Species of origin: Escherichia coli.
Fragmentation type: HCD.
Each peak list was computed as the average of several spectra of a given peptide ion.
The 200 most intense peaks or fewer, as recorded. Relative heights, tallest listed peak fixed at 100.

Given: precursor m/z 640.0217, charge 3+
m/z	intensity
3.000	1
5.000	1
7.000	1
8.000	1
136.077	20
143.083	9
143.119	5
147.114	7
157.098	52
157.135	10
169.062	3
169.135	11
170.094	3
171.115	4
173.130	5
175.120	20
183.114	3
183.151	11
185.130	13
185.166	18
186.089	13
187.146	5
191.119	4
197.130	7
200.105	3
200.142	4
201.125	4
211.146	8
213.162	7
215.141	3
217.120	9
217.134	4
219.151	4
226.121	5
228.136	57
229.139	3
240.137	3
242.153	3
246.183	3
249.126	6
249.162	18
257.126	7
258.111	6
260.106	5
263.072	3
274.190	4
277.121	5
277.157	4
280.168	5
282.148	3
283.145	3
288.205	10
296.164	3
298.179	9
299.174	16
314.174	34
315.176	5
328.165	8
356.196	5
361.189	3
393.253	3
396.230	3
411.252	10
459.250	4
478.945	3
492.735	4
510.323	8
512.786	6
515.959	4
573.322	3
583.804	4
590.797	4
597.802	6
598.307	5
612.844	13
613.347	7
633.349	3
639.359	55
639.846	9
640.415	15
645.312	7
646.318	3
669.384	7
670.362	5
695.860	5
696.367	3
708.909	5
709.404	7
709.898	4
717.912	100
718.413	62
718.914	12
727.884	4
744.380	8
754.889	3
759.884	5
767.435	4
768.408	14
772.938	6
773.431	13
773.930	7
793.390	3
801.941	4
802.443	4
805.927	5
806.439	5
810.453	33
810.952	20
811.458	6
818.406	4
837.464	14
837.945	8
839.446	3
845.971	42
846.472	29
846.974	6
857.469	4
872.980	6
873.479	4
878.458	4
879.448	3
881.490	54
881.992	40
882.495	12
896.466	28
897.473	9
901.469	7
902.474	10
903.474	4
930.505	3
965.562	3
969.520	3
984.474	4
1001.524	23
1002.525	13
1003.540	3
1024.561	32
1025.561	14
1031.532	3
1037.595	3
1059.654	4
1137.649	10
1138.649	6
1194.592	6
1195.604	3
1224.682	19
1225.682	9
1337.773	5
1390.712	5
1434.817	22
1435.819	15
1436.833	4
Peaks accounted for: 175.120 (y1 +R), 274.190 (y2 +V), 411.252 (y3 +H), 510.323 (y4 +V), 768.408 (y6 +EE), 896.466 (y7 +Q), 1024.561 (y8 +K), 512.786 (y8 2+), 1137.649 (y9 +I), 1224.682 (y10 +S), 612.844 (y10 2+), 1337.773 (y11 +L), 669.384 (y11 2+), 1434.817 (y12 +P), 717.912 (y12 2+), 810.453 (y14 2+ +GQ), 845.971 (y15 2+ +A), 881.490 (y16 2+ +A), 157.098 (b1 +[Carbamyl]-I), 228.136 (b2 +A), 299.174 (b3 +A), 356.196 (b4 +G), 878.458 (y7-H2O), 879.448 (y7-NH3), 708.909 (y12-H2O 2+), 709.404 (y12-NH3 2+), 772.938 (y13-H2O 2+), 773.431 (y13-NH3 2+), 801.941 (y14-NH3 2+), 837.464 (y15-NH3 2+), 872.980 (y16-NH3 2+), 200.142 (a2), 143.083 (AA internal), 173.130 (LS-CO internal), 183.114 (LS-H2O internal), 183.151 (PL-CO internal), 186.089 (GQ internal), 200.105 (AAG internal), 201.125 (LS internal), 211.146 (PL internal), 226.121 (QP internal), 257.126 (AGQ internal), 258.111 (QE internal), 280.168 (PLS-H2O internal), 283.145 (GQP internal), 298.179 (PLS internal), 328.165 (AAGQ internal), 396.230 (GQPL internal), 229.139 (b2 iso1), 613.347 (y10 2+ iso1), 709.898 (y12-NH3 2+ iso1), 718.413 (y12 2+ iso1), 718.914 (y12 2+ iso2), 773.930 (y13-NH3 2+ iso1), 802.443 (y14-NH3 2+ iso1), 810.952 (y14 2+ iso1), 811.458 (y14 2+ iso2), 846.472 (y15 2+ iso1), 846.974 (y15 2+ iso2), 873.479 (y16-NH3 2+ iso1), 881.992 (y16 2+ iso1), 882.495 (y16 2+ iso2), 897.473 (y7 iso1), 1025.561 (y8 iso1), 1138.649 (y9 iso1), 1225.682 (y10 iso1), 1435.819 (y12 iso1), 1436.833 (y12 iso2)
Best hit: [Carbamyl]-IAAGQPLSIKQEEVHVR
Assignment confidence: secure, 99%
Mods: carbamylation on the N-terminus | Molecular formula: C83H140N26O26 | Calculated monoisotopic mass: 1917.0432 Da | Matched intensity: 65% | Organism: Escherichia coli